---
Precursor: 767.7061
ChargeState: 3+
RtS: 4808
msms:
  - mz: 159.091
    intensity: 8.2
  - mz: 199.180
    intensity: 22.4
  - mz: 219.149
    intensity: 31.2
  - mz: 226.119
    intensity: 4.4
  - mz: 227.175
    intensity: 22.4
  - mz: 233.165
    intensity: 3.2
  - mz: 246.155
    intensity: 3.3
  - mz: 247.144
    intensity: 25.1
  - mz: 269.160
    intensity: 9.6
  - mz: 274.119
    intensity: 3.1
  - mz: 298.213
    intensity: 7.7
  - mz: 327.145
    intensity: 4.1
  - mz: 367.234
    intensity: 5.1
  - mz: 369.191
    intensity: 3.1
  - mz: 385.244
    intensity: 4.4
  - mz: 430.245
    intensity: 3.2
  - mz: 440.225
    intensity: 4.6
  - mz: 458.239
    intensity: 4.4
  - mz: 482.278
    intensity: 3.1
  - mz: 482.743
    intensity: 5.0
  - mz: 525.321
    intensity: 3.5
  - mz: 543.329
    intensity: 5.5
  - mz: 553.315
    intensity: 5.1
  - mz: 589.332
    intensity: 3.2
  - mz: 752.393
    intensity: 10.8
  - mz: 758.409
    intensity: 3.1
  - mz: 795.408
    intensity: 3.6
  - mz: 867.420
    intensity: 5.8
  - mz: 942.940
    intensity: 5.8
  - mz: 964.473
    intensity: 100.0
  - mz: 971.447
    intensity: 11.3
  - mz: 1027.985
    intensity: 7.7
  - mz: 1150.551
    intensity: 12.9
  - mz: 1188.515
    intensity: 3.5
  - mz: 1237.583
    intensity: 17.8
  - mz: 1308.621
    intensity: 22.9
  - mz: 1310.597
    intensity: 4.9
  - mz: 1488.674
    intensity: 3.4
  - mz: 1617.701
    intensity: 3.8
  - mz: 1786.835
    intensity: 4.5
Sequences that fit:
* VFLGPAVEGDKYDDYSYLLH (high)
PTMs: none
Chemical formula: C108H153N23O33
Mass error: -1.6 ppm
Matched intensity: 26%
Backbone bonds with an ion: 8 of 19
Specificity: one end was not made by the enzyme
Order taken from the database: V1-F2, P5-V7, G9-K11, Y12-D14, Y15-L18, L19-H20
Matched peaks:
- 269.160: y2
- 795.408: y6
- 1188.515: y9
- 1488.674: y12
- 1617.701: y13
- 942.940: y16²⁺
- 971.447: y17²⁺
- 1027.985: y18²⁺
- 247.144: b2
- 219.149: a2
- 226.119: int. GPA

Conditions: Species: Nasonia vitripennis. Peptides were produced with trypsin as the protease. MS instrument: Q Exactive HF.